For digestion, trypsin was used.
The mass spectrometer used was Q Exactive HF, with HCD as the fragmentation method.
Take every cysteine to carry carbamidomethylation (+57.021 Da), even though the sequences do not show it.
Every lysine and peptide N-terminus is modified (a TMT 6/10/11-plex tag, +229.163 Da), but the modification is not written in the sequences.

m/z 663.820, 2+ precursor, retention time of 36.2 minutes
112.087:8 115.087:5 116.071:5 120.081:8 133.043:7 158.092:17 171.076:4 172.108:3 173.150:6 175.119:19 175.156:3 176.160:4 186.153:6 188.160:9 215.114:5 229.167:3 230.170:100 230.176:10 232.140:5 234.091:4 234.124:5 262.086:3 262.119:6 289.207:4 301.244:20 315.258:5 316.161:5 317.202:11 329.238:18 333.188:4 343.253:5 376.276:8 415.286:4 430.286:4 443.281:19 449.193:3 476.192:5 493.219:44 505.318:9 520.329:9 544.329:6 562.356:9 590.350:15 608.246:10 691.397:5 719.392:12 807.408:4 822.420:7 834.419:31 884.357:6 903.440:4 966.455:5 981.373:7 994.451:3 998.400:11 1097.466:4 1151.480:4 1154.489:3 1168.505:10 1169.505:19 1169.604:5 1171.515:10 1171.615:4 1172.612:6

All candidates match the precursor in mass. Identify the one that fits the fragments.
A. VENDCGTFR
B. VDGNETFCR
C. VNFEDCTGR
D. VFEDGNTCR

Option C. Count the b and y ions that match: 3 for A, 3 for B, 13 for C and 3 for D.

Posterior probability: 99%
Explained peaks: 175.119 (y1), 232.140 (y2), 333.188 (y3), 493.219 (y4), 608.246 (y5), 884.357 (y7), 998.400 (y8), 329.238 (b1), 443.281 (b2), 590.350 (b3), 719.392 (b4), 834.419 (b5), 994.451 (b6), 158.092 (y1-NH3), 215.114 (y2-NH3), 316.161 (y3-NH3), 476.192 (y4-NH3), 981.373 (y8-NH3), 301.244 (a1), 415.286 (a2), 562.356 (a3), 691.397 (a4), 966.455 (a6), 234.091 (internal-CT-CO), 234.124 (internal-NF-CO), 262.086 (internal-CT), 262.119 (internal-NF), 112.087 (immonium R-NH3), 120.081 (immonium F), 133.043 (immonium C(cam)), 230.170 (whole tag)